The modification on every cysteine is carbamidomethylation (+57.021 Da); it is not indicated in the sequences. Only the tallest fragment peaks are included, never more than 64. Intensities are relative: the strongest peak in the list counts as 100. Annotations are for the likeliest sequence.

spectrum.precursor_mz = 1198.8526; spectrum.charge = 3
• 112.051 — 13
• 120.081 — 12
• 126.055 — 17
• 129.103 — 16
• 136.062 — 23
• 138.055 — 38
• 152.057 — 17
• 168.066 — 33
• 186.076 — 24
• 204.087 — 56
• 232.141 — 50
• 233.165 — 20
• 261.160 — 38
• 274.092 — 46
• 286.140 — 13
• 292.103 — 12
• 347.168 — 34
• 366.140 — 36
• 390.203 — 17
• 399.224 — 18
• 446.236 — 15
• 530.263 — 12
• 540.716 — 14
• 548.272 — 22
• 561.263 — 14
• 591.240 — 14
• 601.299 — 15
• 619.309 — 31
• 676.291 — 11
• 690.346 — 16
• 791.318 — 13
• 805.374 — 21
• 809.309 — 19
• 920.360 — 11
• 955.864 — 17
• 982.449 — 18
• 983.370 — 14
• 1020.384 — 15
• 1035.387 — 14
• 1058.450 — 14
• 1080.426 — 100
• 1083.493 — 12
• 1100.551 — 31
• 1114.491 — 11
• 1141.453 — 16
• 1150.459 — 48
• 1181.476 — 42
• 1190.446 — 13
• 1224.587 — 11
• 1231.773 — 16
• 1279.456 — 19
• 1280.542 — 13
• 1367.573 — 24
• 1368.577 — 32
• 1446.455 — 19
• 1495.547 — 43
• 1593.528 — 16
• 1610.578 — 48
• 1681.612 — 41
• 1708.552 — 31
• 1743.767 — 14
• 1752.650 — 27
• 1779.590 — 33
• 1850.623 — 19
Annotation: 129.10: a2, 286.14: b3, 399.22: b4, 540.72: y10(2+), 591.24: y11(2+), 809.31: y7, 982.45: y10-H3PO4, 983.37: y9, 1080.43: y10, 1083.49: y11-H3PO4, 1100.55: b10, 1114.49: b21(2+), 1181.48: y11, 1280.54: y12, 1367.57: y13, 1368.58: y13 13C
ID: GVELIKDTEDPDDEGEGEEGLSVTPSSPEGDS(+79.97)PK
P(correct): 0.85
Modifications: phosphorylation on S32 | Chemical formula: C145H229N36O68P | Error: +1.5 ppm | Explained intensity: 26% | Cleavages seen: 9 of 33 | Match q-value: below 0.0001 | Source protein: Protein phosphatase 1 regulatory subunit 3F (PPP1R3F, Q6ZSY5) | Position in protein: 563-596 | Neutral mass: 3593.536 Da

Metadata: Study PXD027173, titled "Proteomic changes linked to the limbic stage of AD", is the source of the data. Organism of origin: Homo sapiens. Sample conditions: material: brain tissue, entorhinal cortex; clinical group: Alzheimer's disease (Braak stage III-IV); extract: Fe(III)-IMAC phosphopeptide enrichment. Cleaved with trypsin. For these measurements the instrument was Q Exactive HF and fragmentation was done by HCD.